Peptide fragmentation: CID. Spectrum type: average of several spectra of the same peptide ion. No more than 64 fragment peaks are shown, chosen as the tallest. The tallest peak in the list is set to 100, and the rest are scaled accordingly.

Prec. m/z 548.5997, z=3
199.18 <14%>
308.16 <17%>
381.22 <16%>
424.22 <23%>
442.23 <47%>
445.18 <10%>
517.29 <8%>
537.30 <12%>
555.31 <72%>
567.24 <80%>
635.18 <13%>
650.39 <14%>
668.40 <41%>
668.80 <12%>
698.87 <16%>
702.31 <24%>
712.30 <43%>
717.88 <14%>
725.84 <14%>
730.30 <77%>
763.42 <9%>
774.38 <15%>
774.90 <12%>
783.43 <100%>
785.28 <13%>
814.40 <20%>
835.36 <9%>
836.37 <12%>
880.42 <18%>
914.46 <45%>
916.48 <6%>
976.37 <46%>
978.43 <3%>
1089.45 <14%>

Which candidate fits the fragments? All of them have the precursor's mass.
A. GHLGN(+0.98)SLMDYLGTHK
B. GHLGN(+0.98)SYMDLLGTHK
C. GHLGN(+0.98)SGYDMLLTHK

GHLGN(+0.98)SYMDLLGTHK, candidate B. Match counts for b and y ions: 6 for A, 11 for B and 3 for C.

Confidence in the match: 0.99
Peak assignments: y4+ 442.23; y5+ 555.31; y6+ 668.40; y7+ 783.43; y8+ 914.46; y12++ 668.80; b3+ 308.16; b6+ 567.24; b7+ 730.30; b9+ 976.37; b10+ 1089.45; y4-H2O+ 424.22; y5-H2O+ 537.30; y6-H2O+ 650.39; b7-H2O+ 712.30; a7+ 702.31